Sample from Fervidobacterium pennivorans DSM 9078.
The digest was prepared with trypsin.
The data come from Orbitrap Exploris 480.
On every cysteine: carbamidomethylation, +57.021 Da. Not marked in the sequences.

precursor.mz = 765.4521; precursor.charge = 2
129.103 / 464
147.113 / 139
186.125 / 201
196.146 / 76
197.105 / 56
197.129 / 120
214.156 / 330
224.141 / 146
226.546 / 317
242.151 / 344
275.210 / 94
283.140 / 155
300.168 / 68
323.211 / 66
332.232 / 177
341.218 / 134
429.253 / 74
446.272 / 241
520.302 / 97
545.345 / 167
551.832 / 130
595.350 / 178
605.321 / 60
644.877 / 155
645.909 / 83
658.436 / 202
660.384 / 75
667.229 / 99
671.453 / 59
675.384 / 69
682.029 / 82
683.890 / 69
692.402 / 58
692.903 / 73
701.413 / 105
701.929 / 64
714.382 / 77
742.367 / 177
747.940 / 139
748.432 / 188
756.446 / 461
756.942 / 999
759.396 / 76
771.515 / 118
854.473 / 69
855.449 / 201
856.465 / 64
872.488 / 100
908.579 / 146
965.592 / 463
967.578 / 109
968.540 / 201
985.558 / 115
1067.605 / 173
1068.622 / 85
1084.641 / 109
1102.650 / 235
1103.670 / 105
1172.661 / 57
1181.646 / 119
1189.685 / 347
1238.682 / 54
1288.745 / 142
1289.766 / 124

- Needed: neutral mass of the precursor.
  Computed: 1528.890 Da. Method: (m/z − 1.00728) × 2.

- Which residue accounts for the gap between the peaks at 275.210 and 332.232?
  The spacing of 57.022 matches glycine (G), whose residue mass is 57.021.

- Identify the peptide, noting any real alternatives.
  QLVSHGHILVNGKK
Estimated probability: 99%

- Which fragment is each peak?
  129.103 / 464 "y1-H2O"
147.113 / 139 "y1"
186.125 / 201 "int(GK)"
196.146 / 76 "?"
197.105 / 56 "?"
197.129 / 120 "?"
214.156 / 330 "a2"
224.141 / 146 "b2-H2O"
226.546 / 317 "?"
242.151 / 344 "b2"
275.210 / 94 "y2"
283.140 / 155 "?"
300.168 / 68 "int(NGK)"
323.211 / 66 "b3-H2O"
332.232 / 177 "y3"
341.218 / 134 "b3"
429.253 / 74 "y4-NH3"
446.272 / 241 "y4"
520.302 / 97 "?"
545.345 / 167 "y5"
551.832 / 130 "y10 2+"
595.350 / 178 "y11 2+"
605.321 / 60 "b6-NH3"
644.877 / 155 "y12 2+"
645.909 / 83 "?"
658.436 / 202 "y6"
660.384 / 75 "?"
667.229 / 99 "?"
671.453 / 59 "?"
675.384 / 69 "?"
682.029 / 82 "?"
683.890 / 69 "b13-NH3 2+"
692.402 / 58 "b13 2+"
692.903 / 73 "y13-NH3 2+"
701.413 / 105 "y13 2+"
701.929 / 64 "?"
714.382 / 77 "?"
742.367 / 177 "b7-NH3"
747.940 / 139 "?"
748.432 / 188 "?"
756.446 / 461 "precursor-H2O 2+"
756.942 / 999 "precursor-NH3 2+"
759.396 / 76 "b7"
771.515 / 118 "y7"
854.473 / 69 "b8-H2O"
855.449 / 201 "b8-NH3"
856.465 / 64 "?"
872.488 / 100 "b8"
908.579 / 146 "y8"
965.592 / 463 "y9"
967.578 / 109 "?"
968.540 / 201 "b9-NH3"
985.558 / 115 "b9"
1067.605 / 173 "b10-NH3"
1068.622 / 85 "?"
1084.641 / 109 "b10"
1102.650 / 235 "y10"
1103.670 / 105 "?"
1172.661 / 57 "y11-NH3"
1181.646 / 119 "b11-NH3"
1189.685 / 347 "y11"
1238.682 / 54 "b12-NH3"
1288.745 / 142 "y12"
1289.766 / 124 "?"

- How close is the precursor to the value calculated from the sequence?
  Calculation gives m/z 765.4492, hence an error of +3.8 ppm.